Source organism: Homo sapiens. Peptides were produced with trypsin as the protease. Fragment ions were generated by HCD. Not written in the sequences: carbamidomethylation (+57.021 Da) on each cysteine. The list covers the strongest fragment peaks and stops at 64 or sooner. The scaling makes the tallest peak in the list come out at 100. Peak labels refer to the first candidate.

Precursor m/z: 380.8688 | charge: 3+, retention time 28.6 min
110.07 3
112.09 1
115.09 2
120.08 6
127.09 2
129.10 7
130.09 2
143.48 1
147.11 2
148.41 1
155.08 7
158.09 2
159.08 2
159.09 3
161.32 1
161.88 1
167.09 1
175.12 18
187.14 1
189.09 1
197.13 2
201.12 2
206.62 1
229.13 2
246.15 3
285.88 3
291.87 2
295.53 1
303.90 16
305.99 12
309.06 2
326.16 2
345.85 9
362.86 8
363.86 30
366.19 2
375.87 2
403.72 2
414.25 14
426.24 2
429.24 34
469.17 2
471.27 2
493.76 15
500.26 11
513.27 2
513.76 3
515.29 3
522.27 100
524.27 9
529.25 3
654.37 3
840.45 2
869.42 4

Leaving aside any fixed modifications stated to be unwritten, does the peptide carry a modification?
Nope.

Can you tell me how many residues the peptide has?
It has 10 residues.

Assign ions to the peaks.
m/z 112.09: immonium R-NH3
m/z 127.09: a2
m/z 155.08: b2
m/z 158.09: y1-NH3
m/z 159.09: immonium W
m/z 175.12: y1
m/z 229.13: y2-NH3
m/z 246.15: y2
m/z 414.25: y4
m/z 426.24: internal RTPA
m/z 429.24: y7 2+
m/z 493.76: y8 2+
m/z 513.27: y9-H2O 2+
m/z 513.76: y9-NH3 2+
m/z 515.29: y5
m/z 522.27: y9 2+
m/z 529.25: internal GEWR
m/z 654.37: y6-NH3
m/z 840.45: y7-NH3

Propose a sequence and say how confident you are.
PGEWRTPAAR [0.99]

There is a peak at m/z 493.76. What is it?
m/z 493.76, ion y8 2+, the last 8 residues (EWRTPAAR), charge 2+.

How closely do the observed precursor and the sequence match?
Referenced to the computed m/z of 380.8685, the error is +0.9 ppm.

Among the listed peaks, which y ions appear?
y1, y2, y4, y5, y7, y8 and y9.